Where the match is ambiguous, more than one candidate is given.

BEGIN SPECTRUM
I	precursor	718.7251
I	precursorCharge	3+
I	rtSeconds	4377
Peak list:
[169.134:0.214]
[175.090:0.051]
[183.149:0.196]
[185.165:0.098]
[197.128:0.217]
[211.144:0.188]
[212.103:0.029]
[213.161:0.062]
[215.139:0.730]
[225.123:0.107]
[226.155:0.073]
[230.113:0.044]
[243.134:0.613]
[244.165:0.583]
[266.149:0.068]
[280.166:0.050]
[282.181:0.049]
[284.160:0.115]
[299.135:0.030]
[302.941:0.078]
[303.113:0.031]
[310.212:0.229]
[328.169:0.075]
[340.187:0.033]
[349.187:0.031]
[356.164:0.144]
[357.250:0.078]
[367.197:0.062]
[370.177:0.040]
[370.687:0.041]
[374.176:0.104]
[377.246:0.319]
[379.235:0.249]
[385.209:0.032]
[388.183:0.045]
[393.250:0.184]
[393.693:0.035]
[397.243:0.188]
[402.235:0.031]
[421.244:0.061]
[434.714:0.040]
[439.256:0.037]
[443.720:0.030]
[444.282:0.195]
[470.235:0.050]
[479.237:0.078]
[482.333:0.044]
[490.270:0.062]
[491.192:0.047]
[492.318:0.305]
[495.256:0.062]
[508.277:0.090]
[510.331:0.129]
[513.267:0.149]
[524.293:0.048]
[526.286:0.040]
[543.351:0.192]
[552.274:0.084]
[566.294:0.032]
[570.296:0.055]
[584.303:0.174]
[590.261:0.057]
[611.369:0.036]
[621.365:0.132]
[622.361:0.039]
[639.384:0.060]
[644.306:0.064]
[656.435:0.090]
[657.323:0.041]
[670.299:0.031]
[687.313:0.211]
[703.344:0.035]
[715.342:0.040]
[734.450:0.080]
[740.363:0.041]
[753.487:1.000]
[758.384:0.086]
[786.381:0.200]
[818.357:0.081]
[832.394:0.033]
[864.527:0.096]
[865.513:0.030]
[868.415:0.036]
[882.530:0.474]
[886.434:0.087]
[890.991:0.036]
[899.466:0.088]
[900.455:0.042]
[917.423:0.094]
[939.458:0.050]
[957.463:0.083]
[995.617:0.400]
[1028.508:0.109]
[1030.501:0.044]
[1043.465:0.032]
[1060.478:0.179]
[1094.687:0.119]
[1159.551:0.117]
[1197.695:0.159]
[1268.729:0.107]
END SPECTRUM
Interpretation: EIMPVSTQACVIEPIVSIPK, 99%
Modifications: none; Elemental formula: C96H164N22O29S2; Precursor mass error: +2.7 ppm; Intensity explained: 72%; Bonds covered: 16 of 19; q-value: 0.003; Source protein: Histone acetyltransferase KAT6A (KAT6A, Q92794); Order not fixed by the main ion series: E1-I2, P4-V5, P19-K20
Annotated peaks: int PV-28 at 169.134 | int PI-28 at 183.149 | int VI-28 at 185.165 | int PV at 197.128 | int PI at 211.144 | int TQ-18 at 212.103 | int VI at 213.161 | a2 at 215.139 | b2-18 at 225.123 | y2-18 at 226.155 | int TQ at 230.113 | b2 at 243.134 | y2 at 244.165 | int PVS-18 at 266.149 | int PVS at 284.160 | int QAC at 303.113 | int PIV at 310.212 | int MPV at 328.169 | int IEP at 340.187 | b3-18 at 356.164 | y3 at 357.250 | b3 at 374.176 | y7^2 at 377.246 | int PVST at 385.209 | int STQA at 388.183 | int PIVS at 397.243 | int VIEP at 439.256 | y4 at 444.282 | int PIVSI at 510.331 | int PVSTQ at 513.267 | y5 at 543.351 | b5 at 570.296 | int PVSTQA at 584.303 | y6 at 656.435 | b6 at 657.323 | b7-18 at 740.363 | y7 at 753.487 | b7 at 758.384 | y8-18 at 864.527 | y8-17 at 865.513 | b8-18 at 868.415 | y8 at 882.530 | b8 at 886.434 | y17^2 at 890.991 | b9-18 at 939.458 | b9 at 957.463 | y9 at 995.617 | b10-17 at 1043.465 | b10 at 1060.478 | y10 at 1094.687 | b11 at 1159.551 | y11 at 1197.695 | y12 at 1268.729

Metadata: In terms of species, the sample is from Homo sapiens. Sample details: strain: HEK293; material: cells; extract: FLAG immunoprecipitation. Cleaved with trypsin. Recorded with HCD fragmentation (instrument: Q Exactive HF).